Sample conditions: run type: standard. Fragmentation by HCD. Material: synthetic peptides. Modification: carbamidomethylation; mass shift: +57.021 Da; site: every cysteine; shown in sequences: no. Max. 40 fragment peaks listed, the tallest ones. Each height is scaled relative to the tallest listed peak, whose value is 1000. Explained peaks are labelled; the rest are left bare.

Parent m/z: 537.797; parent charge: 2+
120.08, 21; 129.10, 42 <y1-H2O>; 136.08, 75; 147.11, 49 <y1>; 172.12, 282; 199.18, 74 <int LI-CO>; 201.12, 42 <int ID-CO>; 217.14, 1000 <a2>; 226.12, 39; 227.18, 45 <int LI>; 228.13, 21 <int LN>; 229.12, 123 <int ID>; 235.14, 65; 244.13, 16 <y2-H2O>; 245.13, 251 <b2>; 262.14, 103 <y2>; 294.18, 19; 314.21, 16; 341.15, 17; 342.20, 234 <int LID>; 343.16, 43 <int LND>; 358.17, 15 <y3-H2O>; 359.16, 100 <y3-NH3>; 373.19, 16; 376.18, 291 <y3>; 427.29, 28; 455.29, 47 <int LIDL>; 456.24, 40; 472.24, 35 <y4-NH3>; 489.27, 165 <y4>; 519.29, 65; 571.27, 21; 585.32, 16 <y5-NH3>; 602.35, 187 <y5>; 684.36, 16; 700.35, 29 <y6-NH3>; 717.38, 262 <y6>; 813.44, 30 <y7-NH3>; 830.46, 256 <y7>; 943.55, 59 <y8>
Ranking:
* MLIDLLNDK, 0.99
Monoisotopic mass: 1073.5791 Da; Share of listed intensity explained: 83%; Observed mass: 1073.579 Da; Order not shown by the fragments: none